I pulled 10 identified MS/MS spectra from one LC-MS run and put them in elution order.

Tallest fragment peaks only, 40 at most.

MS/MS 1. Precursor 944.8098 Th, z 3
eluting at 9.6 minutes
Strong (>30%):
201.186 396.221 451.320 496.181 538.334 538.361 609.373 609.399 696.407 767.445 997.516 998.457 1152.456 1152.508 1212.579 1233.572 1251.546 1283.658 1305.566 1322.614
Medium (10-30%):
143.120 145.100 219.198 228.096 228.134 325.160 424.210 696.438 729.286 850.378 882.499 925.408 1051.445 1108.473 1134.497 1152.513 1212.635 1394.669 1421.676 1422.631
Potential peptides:
- (ac)-ANPVSDSHSNTVAVQATNDDASASK(itraq8) | almost certain
Modifications: acetylation on the N-terminus and an iTRAQ 8-plex tag on K25
Monoisotopic mass: 2831.3476 Da
Precursor mass error: +21.1 ppm
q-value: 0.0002
Residues the ladder does not order: A1-N2, P3-H8, S9-N10, T17-N18
Identified fragments: 1322.61 b13 | 767.45 y5 | 451.32 y1 | 696.41 y4 | 1283.66 y10 | 997.52 y7 | 1152.51 b11 | 538.36 y2 | 1251.55 b12 | 1233.57 b12-H2O | 1305.57 b13-NH3 | 609.40 y3 | 1212.58 y9 | 850.38 b8 | 1051.45 b10 | 1421.68 b14 | 882.50 y6 | 228.13 internal-VQ | 228.10 b2 | 1134.50 b11-H2O | 1394.67 y11-NH3

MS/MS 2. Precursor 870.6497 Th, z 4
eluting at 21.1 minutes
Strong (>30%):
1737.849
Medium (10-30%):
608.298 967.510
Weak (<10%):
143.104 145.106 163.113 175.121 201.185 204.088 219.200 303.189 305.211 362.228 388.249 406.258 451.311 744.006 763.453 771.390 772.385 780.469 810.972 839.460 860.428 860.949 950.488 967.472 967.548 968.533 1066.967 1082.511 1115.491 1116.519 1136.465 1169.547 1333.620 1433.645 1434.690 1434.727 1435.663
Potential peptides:
- (itraq8)-GMDPSDDNNPPEDNYQNQEHDQSLFLR | highly likely
Modifications: an iTRAQ 8-plex tag on the N-terminus
Monoisotopic mass: 3478.5275 Da
Precursor mass error: +12.1 ppm
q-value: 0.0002
Residues the ladder does not order: M2-D3, P4-N8, P11-D21, Q22-L26
Identified fragments: 608.30 b3 | 1115.49 y18²⁺ | 175.12 y1 | 1136.47 b8 | 763.45 y6 | 362.23 b1 | 1066.97 y17²⁺ | 744.01 y18³⁺ | 305.21 whole tag

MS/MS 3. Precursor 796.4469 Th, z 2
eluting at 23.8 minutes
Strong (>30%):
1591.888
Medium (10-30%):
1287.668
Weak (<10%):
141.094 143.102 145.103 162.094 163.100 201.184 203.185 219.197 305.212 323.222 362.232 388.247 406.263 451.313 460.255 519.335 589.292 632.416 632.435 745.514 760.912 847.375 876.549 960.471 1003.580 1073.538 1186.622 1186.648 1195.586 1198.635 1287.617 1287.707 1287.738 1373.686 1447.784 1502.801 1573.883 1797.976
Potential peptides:
- (itraq8)-TLILEEERVDA | almost certain
Modifications: an iTRAQ 8-plex tag on the N-terminus
Monoisotopic mass: 1590.8772 Da
Precursor mass error: +1.3 ppm
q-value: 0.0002
Protein match: Small ribosomal subunit protein uS5 (Ahy_A02g005645, A0A445E7V8)
Species: Arachis hypogaea
Residues the ladder does not order: R8-A11
Identified fragments: 1591.89 precursor | 589.29 y5 | 1073.54 y9 | 519.34 b2 | 406.26 b1 | 960.47 y8 | 460.26 y4 | 305.21 whole tag | 1186.62 y10 | 847.38 y7 | 1003.58 b6 | 745.51 b4 | 632.44 b3

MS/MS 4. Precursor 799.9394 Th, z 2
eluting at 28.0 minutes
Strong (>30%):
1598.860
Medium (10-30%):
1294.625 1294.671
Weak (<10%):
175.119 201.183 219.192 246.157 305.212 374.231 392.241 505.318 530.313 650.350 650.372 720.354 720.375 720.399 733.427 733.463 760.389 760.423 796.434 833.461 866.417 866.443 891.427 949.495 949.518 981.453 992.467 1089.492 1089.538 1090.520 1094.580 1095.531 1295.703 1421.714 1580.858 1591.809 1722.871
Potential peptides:
- (itraq8)-SLLDTDLAGYAR | highly likely
Modifications: an iTRAQ 8-plex tag on the N-terminus
Monoisotopic mass: 1597.8618 Da
Precursor mass error: +1.5 ppm
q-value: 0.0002
Residues the ladder does not order: T5-D6, L7-Y10
Identified fragments: 650.37 y6 | 866.44 y8 | 175.12 y1 | 981.45 y9 | 392.24 b1 | 733.43 b4 | 949.52 b6 | 305.21 whole tag | 246.16 y2

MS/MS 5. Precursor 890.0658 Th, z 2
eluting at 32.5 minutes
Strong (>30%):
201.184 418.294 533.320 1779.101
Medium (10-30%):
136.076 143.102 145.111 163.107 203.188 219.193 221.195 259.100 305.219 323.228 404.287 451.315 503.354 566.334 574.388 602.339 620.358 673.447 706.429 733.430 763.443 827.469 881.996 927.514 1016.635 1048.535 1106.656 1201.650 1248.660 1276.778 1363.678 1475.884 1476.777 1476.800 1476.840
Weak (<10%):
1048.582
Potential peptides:
- (itraq8)-VVAVIMVGGPTK(itraq8) | almost certain
Modifications: an iTRAQ 8-plex tag on the N-terminus and an iTRAQ 8-plex tag on K12
Monoisotopic mass: 1778.0949 Da
Precursor mass error: +12.4 ppm
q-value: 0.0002
Protein match: Uncharacterized protein (Ahy_B05g076064, A0A444Z2V2)
Species: Arachis hypogaea
Residues the ladder does not order: I5-V7, G9-T11
Identified fragments: 1779.10 precursor | 451.32 y1 | 404.29 b1 | 574.39 b3 | 1106.66 y8 | 673.45 b4 | 1276.78 y10 | 503.35 b2 | 706.43 y4 | 1016.64 b7

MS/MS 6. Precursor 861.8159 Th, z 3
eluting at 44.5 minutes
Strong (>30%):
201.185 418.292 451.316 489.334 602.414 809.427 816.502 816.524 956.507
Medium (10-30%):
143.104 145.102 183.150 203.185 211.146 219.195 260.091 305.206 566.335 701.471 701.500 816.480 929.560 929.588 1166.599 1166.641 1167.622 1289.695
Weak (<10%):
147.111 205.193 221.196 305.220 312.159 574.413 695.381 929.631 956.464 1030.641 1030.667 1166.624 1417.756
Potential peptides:
- (itraq8)-LAIVDLTSGDQPLFNEDK(itraq8) | almost certain
Modifications: an iTRAQ 8-plex tag on the N-terminus and an iTRAQ 8-plex tag on K18
Monoisotopic mass: 2582.4053 Da
Precursor mass error: +8.0 ppm
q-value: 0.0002
Residues the ladder does not order: S8-D10, P12-L13
Identified fragments: 489.33 b2 | 602.41 b3 | 418.29 b1 | 816.52 b5 | 451.32 y1 | 809.43 y4 | 956.51 y5 | 701.47 b4 | 566.34 y2 | 929.59 b6 | 1289.70 b10 | 1166.64 y7 | 1417.76 b11 | 574.41 a3 | 695.38 y3 | 1030.64 b7

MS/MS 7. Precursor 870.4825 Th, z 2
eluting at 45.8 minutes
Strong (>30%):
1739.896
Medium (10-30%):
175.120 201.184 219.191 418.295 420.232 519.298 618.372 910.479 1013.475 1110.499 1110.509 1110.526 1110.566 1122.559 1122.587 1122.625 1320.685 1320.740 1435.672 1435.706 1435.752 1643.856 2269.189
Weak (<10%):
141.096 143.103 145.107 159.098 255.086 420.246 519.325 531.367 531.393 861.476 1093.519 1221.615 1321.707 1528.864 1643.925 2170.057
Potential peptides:
- (itraq8)-DVVPFNFLTPMR | highly likely
Modifications: an iTRAQ 8-plex tag on the N-terminus
Monoisotopic mass: 1738.9383 Da
Precursor mass error: +7.0 ppm
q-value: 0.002
Protein match: 2-hydroxyacyl-CoA lyase (Ahy_B05g074426, A0A444YYV3)
Species: Arachis hypogaea
Residues the ladder does not order: P4-M11
Identified fragments: 618.37 b3 | 519.30 b2 | 1122.59 y9 | 175.12 y1 | 1320.74 b9-NH3 | 420.25 b1 | 861.48 precursor-H2O²⁺

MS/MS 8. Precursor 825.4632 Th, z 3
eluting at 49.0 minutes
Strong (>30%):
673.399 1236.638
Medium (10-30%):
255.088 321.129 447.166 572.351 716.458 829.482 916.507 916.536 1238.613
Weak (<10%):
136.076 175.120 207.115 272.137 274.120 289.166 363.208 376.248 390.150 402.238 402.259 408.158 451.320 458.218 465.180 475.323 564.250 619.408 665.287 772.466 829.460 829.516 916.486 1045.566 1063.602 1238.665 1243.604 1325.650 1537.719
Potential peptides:
- (itraq8)-AVFTFEDEITSTLPPAK(itraq8) | highly likely
Modifications: an iTRAQ 8-plex tag on the N-terminus and an iTRAQ 8-plex tag on K17
Monoisotopic mass: 2473.3566 Da
Precursor mass error: +4.5 ppm
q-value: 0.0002
Protein match: Bet v I/Major latex protein domain-containing protein (Ahy_B01g055429, A0A445AWB9)
Species: Arachis hypogaea
Residues the ladder does not order: F3-E8, I9-L13, P15-A16
Identified fragments: 716.46 y4 | 1243.60 b8 | 451.32 y1 | 475.32 b2 | 619.41 y3 | 376.25 b1

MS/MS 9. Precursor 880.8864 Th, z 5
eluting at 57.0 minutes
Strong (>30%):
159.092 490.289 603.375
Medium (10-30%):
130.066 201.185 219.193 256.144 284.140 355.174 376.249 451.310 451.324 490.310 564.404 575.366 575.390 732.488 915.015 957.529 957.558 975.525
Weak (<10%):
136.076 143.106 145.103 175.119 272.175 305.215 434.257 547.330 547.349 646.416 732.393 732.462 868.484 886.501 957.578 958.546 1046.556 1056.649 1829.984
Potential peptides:
- (itraq8)-ANIPWAVEQNSTTLEWLVQSPPAFHTFGELPAIK(itraq8) | highly likely
Modifications: an iTRAQ 8-plex tag on the N-terminus and an iTRAQ 8-plex tag on K34
Monoisotopic mass: 4399.3466 Da
Precursor mass error: +11.1 ppm
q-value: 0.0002
Protein match: Cytochrome c oxidase subunit 1 (cox1, A0A8F2YUS0)
Species: Arachis hypogaea
Residues the ladder does not order: P4-W5, V7-L14, E15-Q19, P21-L30, P31-A32
Identified fragments: 603.38 b3 | 159.09 W immonium | 490.29 b2 | 732.49 y4 | 376.25 b1 | 451.32 y1 | 575.39 a3 | 915.02 y14²⁺ | 355.17 internal-PWA | 284.14 internal-PW | 957.56 b6 | 256.14 internal-PW-CO | 564.40 y2 | 957.58 y6-NH3 | 1829.98 b14 | 958.55 y15²⁺ | 886.50 b5 | 305.22 whole tag | 868.48 b5-H2O

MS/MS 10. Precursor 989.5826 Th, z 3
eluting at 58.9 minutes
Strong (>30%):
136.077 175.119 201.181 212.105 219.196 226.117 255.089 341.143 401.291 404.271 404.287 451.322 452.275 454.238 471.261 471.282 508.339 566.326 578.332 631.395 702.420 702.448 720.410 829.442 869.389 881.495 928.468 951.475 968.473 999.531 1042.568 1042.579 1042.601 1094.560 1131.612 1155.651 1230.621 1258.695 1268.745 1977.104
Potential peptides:
- (itraq8)-VVAGAPNEILLVLDGTTGLNMLPQAR | highly likely
Modifications: an iTRAQ 8-plex tag on the N-terminus
Monoisotopic mass: 2965.6577 Da
Precursor mass error: +23.0 ppm
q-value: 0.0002
Residues the ladder does not order: V2-A5, P6-E8, L11-T17, G18-L19, N20-L22, P23-A25
Identified fragments: 702.45 b5 | 341.14 internal-PNE | 471.26 y4 | 1042.58 b8 | 175.12 y1 | 1268.75 b10 | 1155.65 b9 | 999.53 y9 | 829.44 y7 | 454.24 y4-NH3 | 226.12 internal-GAP | 404.29 b1

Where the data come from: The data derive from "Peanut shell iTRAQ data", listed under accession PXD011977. Sample source (organism): Arachis hypogaea. Sample conditions: run type: fraction series; material: shell; extract: high-pH reversed-phase peptide fraction; itraq channels: mixed treatment conditions. The digesting enzyme was trypsin. The mass spectrometer used for acquisition was TripleTOF 5600.